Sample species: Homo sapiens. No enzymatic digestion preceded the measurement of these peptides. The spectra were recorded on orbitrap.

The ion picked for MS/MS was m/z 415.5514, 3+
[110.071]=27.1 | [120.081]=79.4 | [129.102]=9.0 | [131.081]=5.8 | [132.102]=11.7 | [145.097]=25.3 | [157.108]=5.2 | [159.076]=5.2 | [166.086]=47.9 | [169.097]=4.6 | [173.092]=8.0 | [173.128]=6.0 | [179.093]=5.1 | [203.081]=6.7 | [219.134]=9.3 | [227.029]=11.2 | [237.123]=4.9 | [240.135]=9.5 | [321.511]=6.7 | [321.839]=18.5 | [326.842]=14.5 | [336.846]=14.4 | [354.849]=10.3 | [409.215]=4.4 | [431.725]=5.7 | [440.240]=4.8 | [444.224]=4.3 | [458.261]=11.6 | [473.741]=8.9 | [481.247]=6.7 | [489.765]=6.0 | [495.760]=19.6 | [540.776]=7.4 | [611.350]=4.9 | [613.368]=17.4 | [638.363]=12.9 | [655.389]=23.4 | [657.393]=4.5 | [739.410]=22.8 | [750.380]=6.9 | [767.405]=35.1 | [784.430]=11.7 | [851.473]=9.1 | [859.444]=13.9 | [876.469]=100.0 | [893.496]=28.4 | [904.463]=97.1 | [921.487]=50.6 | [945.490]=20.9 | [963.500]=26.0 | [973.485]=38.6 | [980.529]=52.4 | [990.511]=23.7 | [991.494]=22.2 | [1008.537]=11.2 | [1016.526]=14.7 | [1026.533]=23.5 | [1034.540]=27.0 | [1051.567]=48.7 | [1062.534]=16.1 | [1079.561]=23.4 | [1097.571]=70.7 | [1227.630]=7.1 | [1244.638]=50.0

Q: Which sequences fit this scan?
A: RRWREHSAF
Est. probability: 99%

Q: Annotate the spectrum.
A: imm. H (110.071) | imm. F (120.081) | b2²⁺ (157.108) | y1 (166.086) | y2 (237.123) | b7-H2O²⁺ (495.760) | b4-NH3 (638.363) | b4 (655.389) | b5-NH3 (767.405) | b5 (784.430) | a6 (893.496) | b6-NH3 (904.463) | b6 (921.487) | b7-H2O (990.511) | b7-NH3 (991.494) | a8 (1051.567) | b8-NH3 (1062.534) | b8 (1079.561) | parent (1244.638)

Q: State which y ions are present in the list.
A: y1 and y2.

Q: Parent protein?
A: Translocating chain-associated membrane protein 1 (TRAM1, Q15629), residues 321 to 329.